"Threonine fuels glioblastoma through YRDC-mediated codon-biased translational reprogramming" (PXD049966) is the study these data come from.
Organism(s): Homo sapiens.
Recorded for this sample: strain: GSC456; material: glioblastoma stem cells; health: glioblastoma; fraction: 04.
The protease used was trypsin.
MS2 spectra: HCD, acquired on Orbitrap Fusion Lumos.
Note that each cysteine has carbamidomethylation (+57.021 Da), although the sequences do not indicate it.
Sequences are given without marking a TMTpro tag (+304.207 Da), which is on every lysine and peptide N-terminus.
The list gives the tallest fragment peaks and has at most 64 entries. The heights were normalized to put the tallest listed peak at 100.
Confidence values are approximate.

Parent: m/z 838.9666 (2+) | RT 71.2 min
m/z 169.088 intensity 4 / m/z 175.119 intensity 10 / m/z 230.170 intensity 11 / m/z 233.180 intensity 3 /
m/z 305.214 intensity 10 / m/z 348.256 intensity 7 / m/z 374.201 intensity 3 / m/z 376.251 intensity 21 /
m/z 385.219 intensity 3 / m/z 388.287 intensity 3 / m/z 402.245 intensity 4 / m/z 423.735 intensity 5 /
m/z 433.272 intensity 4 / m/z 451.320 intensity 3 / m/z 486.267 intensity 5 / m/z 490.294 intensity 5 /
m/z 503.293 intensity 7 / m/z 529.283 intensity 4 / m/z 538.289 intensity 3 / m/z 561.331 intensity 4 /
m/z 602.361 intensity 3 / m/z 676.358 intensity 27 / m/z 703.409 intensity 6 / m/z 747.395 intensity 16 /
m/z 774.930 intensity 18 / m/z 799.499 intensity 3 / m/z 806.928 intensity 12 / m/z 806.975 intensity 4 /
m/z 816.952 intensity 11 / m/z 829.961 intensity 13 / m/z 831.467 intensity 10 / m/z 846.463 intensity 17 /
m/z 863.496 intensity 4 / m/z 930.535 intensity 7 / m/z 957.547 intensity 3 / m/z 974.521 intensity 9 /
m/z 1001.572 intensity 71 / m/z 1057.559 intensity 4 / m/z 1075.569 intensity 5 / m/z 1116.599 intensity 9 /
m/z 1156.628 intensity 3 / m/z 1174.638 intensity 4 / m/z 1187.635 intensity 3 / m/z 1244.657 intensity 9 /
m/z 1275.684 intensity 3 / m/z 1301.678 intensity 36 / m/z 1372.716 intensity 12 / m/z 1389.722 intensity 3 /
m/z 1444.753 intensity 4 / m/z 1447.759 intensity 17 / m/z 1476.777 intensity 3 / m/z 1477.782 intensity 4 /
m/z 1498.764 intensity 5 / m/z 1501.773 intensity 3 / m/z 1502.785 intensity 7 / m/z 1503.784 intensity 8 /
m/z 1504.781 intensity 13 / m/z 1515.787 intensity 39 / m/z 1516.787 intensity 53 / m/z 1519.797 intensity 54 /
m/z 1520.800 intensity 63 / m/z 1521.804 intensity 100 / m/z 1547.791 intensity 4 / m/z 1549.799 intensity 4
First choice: AGGADAVQTVTGGLR
Confidence: 0.99
Mods: only the fixed ones | Chemical formula: C64[13C]7H122N20[15N]2O24 | Intensity explained: 41% | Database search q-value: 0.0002 | From protein: EH domain-containing protein 4 (EHD4, Q9H223) | Position in protein: 15-29 | Measured neutral mass: 1675.919 Da | Order not fixed by the main ion series: none
Ions assigned:
  175.119 y1
  402.245 y4
  503.293 y5
  602.361 y6
  703.409 y7
  831.467 y8
  930.535 y9
  1001.572 y10
  1116.599 y11
  1187.635 y12
  1244.657 y13
  1301.678 y14
  376.251 b1
  433.272 b2
  490.294 b3
  561.331 b4
  676.358 b5
  747.395 b6
  846.463 b7
  974.521 b8
  1075.569 b9
  1174.638 b10
  1275.684 b11
  1389.722 b13
  385.219 y4-NH3
  486.267 y5-NH3
  1057.559 b9-H2O
  1156.628 b10-H2O
  348.256 a1
  829.961 precursor-H2O++
  305.214 whole tag